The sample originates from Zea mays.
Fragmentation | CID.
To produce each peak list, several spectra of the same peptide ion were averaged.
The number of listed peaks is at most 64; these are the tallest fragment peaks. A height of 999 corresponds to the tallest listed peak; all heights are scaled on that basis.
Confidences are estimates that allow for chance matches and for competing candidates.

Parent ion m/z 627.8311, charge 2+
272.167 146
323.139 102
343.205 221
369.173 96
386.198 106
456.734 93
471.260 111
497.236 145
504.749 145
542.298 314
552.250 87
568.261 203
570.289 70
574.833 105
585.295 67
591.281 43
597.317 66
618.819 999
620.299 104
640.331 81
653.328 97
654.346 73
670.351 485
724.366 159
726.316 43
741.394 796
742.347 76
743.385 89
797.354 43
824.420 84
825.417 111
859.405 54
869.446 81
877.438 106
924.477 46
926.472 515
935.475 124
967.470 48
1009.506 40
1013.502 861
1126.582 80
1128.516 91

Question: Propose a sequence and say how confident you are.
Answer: QLSGQAQAQAPR, probability 99%

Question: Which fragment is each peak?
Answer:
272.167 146 y2+
323.139 102 ?
343.205 221 y3+
369.173 96 b4-NH3+
386.198 106 b4+
456.734 93 ?
471.260 111 y4+
497.236 145 b5-NH3+
504.749 145 ?
542.298 314 y5+
552.250 87 ?
568.261 203 b6-NH3+
570.289 70 ?
574.833 105 ?
585.295 67 b6+
591.281 43 ?
597.317 66 ?
618.819 999 parent-H2O++
620.299 104 ?
640.331 81 ?
653.328 97 y6-NH3+
654.346 73 ?
670.351 485 y6+
724.366 159 y7-NH3+
726.316 43 ?
741.394 796 y7+
742.347 76 ?
743.385 89 ?
797.354 43 ?
824.420 84 ?
825.417 111 ?
859.405 54 ?
869.446 81 y8+
877.438 106 ?
924.477 46 ?
926.472 515 y9+
935.475 124 ?
967.470 48 ?
1009.506 40 ?
1013.502 861 y10+
1126.582 80 y11+
1128.516 91 ?

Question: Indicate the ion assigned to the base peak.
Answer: m/z 618.819 is identified as parent-H2O++, representing the whole peptide after loss of water.

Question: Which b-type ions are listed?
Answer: b4 and b6.

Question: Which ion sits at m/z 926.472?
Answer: Ion: y9+. m/z: 926.472. Corresponds to the last 9 residues (GQAQAQAPR), charge 1+.